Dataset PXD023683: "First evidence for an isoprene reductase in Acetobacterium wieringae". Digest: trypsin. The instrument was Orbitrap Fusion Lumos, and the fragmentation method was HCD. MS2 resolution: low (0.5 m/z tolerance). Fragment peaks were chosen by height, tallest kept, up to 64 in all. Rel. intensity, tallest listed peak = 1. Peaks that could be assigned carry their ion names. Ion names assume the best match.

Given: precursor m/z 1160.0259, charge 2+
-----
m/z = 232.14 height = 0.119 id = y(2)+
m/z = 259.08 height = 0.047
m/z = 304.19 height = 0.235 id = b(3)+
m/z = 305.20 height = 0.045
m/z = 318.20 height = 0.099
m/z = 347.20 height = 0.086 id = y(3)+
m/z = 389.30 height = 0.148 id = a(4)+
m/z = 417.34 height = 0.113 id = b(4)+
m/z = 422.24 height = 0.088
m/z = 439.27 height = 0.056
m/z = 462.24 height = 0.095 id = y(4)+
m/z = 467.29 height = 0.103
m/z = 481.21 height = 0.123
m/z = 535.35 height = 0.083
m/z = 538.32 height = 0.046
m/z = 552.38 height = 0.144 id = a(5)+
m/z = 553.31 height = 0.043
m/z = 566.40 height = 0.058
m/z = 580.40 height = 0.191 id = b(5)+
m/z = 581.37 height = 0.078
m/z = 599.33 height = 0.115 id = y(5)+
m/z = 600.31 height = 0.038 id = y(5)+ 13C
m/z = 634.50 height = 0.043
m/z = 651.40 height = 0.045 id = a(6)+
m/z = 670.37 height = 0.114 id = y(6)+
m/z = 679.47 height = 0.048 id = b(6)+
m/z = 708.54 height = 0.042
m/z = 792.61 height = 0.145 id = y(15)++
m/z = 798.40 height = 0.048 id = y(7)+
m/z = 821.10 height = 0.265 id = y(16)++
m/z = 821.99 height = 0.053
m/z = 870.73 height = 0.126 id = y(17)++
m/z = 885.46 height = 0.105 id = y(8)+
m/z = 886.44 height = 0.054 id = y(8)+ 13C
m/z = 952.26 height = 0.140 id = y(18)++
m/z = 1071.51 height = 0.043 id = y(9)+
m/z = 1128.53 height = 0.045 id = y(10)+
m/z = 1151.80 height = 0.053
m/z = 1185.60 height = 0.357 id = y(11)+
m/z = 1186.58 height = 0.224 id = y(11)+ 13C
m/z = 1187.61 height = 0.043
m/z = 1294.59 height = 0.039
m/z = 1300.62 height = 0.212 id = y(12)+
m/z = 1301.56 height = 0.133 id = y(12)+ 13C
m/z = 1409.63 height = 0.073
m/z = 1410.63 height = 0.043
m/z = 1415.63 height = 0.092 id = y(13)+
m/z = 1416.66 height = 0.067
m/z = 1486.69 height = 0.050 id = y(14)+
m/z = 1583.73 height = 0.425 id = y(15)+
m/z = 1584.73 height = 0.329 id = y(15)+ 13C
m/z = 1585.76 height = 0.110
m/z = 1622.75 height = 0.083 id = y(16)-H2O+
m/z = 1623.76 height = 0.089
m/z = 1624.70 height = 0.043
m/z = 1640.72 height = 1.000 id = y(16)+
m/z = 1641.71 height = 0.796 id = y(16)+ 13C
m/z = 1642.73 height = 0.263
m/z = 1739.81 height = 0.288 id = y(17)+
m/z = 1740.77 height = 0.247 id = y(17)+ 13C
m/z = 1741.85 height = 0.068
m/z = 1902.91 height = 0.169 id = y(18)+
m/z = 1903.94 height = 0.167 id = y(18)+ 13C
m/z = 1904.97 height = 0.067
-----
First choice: VGFIYVGPADDGGWSQAHDN[+0.9840]GR - firm, 98%
PTMs: deamidation on N20
Formula: C102H143N29O34
Error: +0.9 ppm
Cleavages seen: 18 of 21
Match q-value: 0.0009
Neutral mass: 2318.037 Da
Residues the ladder does not order: V1-F3, G21-R22